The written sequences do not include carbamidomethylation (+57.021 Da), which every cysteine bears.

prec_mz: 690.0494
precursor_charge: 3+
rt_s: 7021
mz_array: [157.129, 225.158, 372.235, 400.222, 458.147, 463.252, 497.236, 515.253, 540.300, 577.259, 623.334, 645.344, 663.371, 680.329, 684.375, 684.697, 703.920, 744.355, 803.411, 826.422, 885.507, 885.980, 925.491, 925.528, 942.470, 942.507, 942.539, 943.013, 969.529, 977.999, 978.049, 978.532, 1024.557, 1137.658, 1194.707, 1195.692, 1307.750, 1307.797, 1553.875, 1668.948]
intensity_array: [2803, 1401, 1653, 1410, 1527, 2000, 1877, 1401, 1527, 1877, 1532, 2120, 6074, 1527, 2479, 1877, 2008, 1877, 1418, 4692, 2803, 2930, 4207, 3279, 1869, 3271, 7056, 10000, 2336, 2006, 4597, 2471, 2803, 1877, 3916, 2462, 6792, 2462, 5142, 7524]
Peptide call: LANTDFVIGLVVYTGKETK
Estimated probability: 0.99
Modifications: none; Intensity explained: 47%; Bonds covered: 10 of 18; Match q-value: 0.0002; From protein: Phospholipid-transporting ATPase (D915_003015, A0A4E0S190); Precursor neutral mass: 2067.126 Da; Residues the ladder does not order: L1-A2, N3-T4, I8-G9, T14-K19
Assignments: [(663.371, "y6"), (826.422, "y7"), (925.491, "y8"), (463.252, "y8 2+"), (1024.557, "y9"), (1137.658, "y10"), (1307.750, "y12"), (703.920, "y13 2+"), (1553.875, "y14"), (1668.948, "y15"), (942.507, "y17 2+"), (400.222, "b4"), (515.253, "b5"), (969.529, "y18-NH3 2+"), (497.236, "b5-H2O"), (744.355, "b7-NH3"), (684.375, "p-NH3 3+")]

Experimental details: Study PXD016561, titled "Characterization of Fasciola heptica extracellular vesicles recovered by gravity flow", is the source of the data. The material is from Fasciola hepatica. Experimental condition: material: extracellular vesicles from excretory-secretory products; time: adult stage, 5 h culture; extract: gravity flow dialysis isolation. Digestion protease: trypsin.